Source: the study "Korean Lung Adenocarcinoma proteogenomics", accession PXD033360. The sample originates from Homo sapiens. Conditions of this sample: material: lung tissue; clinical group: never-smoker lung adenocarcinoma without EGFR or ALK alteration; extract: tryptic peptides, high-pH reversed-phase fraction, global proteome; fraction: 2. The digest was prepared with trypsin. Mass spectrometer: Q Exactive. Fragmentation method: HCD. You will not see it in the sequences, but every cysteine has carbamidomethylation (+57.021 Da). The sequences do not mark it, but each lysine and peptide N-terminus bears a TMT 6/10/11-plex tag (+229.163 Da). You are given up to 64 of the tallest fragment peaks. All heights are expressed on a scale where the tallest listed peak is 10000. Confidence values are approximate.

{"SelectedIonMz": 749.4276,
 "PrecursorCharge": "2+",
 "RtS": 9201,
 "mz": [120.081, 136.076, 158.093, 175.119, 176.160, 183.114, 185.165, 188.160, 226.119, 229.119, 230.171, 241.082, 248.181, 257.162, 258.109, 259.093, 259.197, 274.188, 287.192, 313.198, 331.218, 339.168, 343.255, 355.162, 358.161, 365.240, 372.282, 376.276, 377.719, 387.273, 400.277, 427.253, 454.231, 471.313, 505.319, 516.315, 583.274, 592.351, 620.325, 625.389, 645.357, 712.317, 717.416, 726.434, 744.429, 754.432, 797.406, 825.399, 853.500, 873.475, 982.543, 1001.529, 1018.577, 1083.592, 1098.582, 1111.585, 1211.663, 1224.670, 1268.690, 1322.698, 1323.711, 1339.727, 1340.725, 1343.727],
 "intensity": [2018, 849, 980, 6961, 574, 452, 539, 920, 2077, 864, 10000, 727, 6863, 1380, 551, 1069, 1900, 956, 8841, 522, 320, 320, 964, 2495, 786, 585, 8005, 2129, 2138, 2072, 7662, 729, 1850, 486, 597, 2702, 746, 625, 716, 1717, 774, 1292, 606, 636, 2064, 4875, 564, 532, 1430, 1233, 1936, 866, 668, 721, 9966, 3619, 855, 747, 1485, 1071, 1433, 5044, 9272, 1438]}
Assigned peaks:
175.119,y1 +R
274.188,y2 +V
387.273,y3 +I
516.315,y4 +E
645.357,y5 +E
744.429,y6 +V
873.475,y7 +E
1001.529,y8 +Q
1098.582,y9 +P
1211.663,y10 +L
287.192,b1 +G
400.277,b2 +L
625.389,b4 +PQ
754.432,b5 +E
853.500,b6 +V
982.543,b7 +E
1111.585,b8 +E
1224.670,b9 +I
158.093,y1-NH3
257.162,y2-NH3
259.197,a1
372.282,a2
726.434,a5
1083.592,a8
226.119,PQ internal
229.119,EV internal
241.082,EE-H2O internal
258.109,QE internal
259.093,EE internal
355.162,PQE internal
358.161,EVE internal
454.231,PQEV internal
583.274,PQEVE internal
712.317,PQEVEE internal
230.171,intact tag
Possible identities:
  GLPQEVEEIVR	99%
Precursor mass error: +0.3 ppm; Matched intensity: 68%; Bonds covered: 10 of 10; Neutral mass: 1496.841 Da; Order not fixed by the main ion series: none